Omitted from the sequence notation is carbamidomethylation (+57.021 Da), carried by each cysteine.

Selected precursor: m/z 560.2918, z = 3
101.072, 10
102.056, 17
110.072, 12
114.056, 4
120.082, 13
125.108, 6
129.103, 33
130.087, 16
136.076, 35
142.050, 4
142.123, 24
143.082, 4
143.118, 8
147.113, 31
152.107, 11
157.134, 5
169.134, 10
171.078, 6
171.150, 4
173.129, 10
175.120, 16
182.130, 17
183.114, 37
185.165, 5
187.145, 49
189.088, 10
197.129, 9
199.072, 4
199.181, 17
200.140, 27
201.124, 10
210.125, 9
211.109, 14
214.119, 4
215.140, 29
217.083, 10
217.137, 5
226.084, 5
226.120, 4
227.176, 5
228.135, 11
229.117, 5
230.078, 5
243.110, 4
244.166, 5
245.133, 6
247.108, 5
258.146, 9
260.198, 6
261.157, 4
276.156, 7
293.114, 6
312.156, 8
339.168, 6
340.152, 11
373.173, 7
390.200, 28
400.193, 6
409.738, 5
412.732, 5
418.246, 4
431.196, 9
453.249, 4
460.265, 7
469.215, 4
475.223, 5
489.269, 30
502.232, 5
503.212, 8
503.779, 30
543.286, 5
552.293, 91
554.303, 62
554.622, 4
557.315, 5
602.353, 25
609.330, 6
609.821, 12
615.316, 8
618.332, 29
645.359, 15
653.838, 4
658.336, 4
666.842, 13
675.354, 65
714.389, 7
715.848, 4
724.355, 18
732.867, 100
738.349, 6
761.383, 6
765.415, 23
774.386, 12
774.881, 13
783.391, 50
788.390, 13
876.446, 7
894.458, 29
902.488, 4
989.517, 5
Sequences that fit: {"LTDNQTSTMIRATAR": "almost certain"}
Modifications: none
Precursor error: +4.0 ppm
Intensity explained: 38%
Bonds covered: 10 of 14
Taxon: Homo sapiens
Matched peaks:
- 101.072: Q immonium
- 175.120: y1
- 187.145: a2
- 197.129: b2-H2O
- 215.140: b2
- 312.156: b3-H2O
- 409.738: y7(2+)
- 418.246: y4
- 460.265: y8(2+)
- 503.779: y9(2+)
- 554.303: y10(2+)
- 557.315: y5-NH3
- 609.330: y11-H2O(2+)
- 609.821: y11-NH3(2+)
- 618.332: y11(2+)
- 675.354: y12(2+)
- 724.355: y13-NH3(2+)
- 732.867: y13(2+)
- 774.386: y14-H2O(2+)
- 774.881: y14-NH3(2+)
- 783.391: y14(2+)
- 902.488: y8-NH3
- 989.517: y9-NH3

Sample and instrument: The sample originates from Homo sapiens. Sample details: material: colorectal tissue, microdissected cells (FFPE); clinical group: cancer. Proteins were cut into peptides with trypsin. MS/MS fragmentation: HCD.